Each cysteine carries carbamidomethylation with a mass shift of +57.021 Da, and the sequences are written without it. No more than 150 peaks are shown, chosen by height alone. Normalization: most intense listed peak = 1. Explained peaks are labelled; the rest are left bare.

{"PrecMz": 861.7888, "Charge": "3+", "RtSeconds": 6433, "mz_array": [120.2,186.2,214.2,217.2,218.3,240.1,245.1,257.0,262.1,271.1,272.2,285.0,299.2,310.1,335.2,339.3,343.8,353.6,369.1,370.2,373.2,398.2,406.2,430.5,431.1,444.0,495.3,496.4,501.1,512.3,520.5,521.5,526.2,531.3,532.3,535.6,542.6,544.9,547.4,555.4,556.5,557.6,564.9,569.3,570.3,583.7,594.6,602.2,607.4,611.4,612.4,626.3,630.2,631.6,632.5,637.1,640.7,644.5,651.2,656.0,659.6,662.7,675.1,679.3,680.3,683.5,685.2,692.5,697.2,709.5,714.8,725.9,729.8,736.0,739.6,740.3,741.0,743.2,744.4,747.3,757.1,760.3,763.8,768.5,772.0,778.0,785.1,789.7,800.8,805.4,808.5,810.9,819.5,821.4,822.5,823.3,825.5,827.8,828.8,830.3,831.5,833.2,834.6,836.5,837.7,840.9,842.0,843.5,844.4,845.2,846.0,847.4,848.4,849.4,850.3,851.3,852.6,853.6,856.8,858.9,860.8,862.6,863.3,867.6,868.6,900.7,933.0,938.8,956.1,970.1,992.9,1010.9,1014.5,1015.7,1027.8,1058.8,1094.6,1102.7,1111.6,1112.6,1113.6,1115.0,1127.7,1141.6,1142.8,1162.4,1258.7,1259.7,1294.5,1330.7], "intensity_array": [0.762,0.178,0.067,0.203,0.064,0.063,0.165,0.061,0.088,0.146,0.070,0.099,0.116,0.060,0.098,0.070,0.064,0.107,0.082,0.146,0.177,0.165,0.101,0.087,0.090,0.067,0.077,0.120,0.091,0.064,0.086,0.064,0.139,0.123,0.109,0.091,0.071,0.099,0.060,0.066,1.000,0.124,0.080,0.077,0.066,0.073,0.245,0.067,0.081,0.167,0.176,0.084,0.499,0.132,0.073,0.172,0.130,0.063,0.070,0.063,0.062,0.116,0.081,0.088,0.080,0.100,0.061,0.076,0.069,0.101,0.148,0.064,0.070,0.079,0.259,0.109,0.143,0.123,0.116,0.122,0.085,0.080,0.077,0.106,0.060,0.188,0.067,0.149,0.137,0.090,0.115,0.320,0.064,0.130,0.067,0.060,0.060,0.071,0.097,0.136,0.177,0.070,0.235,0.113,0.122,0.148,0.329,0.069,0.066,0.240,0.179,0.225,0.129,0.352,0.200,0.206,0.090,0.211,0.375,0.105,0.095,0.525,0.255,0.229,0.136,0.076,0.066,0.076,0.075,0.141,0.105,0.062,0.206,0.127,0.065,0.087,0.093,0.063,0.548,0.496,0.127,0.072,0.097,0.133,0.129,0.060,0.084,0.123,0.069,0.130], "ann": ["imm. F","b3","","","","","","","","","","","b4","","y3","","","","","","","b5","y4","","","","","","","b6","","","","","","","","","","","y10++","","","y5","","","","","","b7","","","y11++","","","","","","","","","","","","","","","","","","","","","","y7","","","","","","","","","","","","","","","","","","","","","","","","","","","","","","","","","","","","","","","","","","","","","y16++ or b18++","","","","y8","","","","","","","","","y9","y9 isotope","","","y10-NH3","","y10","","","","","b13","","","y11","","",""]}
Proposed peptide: GGAIVNVGSIASDLAFPFQGLYATSK
Confidence: very strong, 99%
Mods: none
Matched intensity: 24%
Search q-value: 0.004
Measured neutral mass: 2582.345 Da
Order not shown by the fragments: G1-A3, G8-D13, L14-A15, G20-L21, T24-K26

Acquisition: This one is from Methylorubrum extorquens PA1. Experimental condition: strain: PA1; material: bacterial cells; setting: in planta (Arabidopsis thaliana phyllosphere). Peptides were generated by digestion with trypsin. For these measurements the instrument was Orbitrap Fusion and fragmentation was done by HCD. Expect fragment mass errors of up to 0.5 m/z.